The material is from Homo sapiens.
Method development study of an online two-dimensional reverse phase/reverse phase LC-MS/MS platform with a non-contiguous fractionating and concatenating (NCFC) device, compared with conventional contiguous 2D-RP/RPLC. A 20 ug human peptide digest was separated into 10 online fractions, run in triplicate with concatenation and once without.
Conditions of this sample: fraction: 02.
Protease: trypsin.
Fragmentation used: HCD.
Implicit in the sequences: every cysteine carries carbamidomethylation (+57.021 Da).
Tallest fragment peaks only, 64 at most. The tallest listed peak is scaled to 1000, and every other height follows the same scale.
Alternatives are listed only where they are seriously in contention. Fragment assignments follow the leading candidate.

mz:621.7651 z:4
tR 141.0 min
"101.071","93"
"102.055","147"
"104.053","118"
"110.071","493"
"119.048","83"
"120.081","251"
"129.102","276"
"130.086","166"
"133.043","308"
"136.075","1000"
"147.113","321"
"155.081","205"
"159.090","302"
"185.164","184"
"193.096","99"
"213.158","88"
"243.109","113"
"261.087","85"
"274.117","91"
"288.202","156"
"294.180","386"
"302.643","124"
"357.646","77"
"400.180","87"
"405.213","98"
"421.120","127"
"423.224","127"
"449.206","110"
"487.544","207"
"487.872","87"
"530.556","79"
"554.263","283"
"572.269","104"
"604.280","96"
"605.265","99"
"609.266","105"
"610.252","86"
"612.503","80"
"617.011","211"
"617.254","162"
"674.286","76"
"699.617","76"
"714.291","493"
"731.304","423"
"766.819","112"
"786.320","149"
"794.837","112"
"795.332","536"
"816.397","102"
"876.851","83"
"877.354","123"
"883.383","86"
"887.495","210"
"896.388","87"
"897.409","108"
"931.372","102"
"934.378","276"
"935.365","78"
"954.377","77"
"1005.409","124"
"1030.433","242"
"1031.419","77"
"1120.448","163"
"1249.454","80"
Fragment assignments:
ion	m/z
imm Y	136.08
b15-NH3^2	795.33
y5	714.29
imm H	110.07
b13-NH3^2	731.30
y2	294.18
y1	147.11
imm C(cam)	133.04
imm W	159.09
y4	554.26
y7	934.38
y1-H2O	129.10
imm F	120.08
prec-H2O^4	617.01
y1-NH3	130.09
y9	1120.45
prec-NH3^4	617.25
y13-NH3^2	786.32
imm E	102.06
y3	423.22
internal CME	421.12
b6-H2O^2	302.64
y8	1005.41
y6	877.35
imm M	104.05
b14-NH3^2	766.82
y13^2	794.84
b11-NH3^2	609.27
y15^2	931.37
b6-NH3	605.27
y3-H2O	405.21
b6-H2O	604.28
a1	101.07
internal WS	274.12
internal ME	261.09
b16-NH3^2	876.85
y5^2	357.65
ID: QATSPHWSTHTEDAGYCMEFK via the M+1 peak
Reliability: probable
Other possibilities: none found
Elemental formula: C107H151N29O36S2 | Monoisotopic mass: 2482.0318 Da | Matched intensity: 73% | From protein: Somatomedin-B and thrombospondin type-1 domain-containing protein (SBSPON, Q8IVN8) | Protein's organism: Homo sapiens | Precursor neutral mass: 2483.031 Da (M+1 peak) | Stretches of unproven order: Q1-H6, W7-S8, T9-E12